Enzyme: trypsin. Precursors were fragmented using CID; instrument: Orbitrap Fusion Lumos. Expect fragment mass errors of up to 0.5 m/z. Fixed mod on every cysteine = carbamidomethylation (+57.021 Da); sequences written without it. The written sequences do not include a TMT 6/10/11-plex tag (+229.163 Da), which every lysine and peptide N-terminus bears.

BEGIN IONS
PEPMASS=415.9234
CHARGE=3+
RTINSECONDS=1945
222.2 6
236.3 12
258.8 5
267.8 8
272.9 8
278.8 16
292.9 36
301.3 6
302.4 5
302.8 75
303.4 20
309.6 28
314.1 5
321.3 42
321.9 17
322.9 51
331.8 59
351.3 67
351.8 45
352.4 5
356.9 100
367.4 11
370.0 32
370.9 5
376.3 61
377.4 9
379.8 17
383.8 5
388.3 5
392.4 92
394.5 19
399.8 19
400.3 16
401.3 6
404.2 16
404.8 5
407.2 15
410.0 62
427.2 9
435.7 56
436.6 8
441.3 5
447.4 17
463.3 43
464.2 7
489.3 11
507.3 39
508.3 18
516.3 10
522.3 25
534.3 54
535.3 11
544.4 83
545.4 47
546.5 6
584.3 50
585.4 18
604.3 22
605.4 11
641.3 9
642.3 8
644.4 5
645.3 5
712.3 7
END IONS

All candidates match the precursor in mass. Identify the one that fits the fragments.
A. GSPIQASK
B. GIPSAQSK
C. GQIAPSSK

The answer is GSPIQASK, option A.

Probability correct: 99%
Ions assigned:
  267.8 y3^2
  292.9 b4^2
  331.8 y4^2
  356.9 b5^2
  376.3 y1
  377.4 y1 isotope
  388.3 y5^2
  392.4 b6^2
  410.0 prec-H2O^3
  435.7 b7^2
  463.3 y2
  464.2 y2 isotope
  516.3 y3-H2O
  534.3 y3
  535.3 y3 isotope
  584.3 b4
  585.4 b4 isotope
  712.3 b5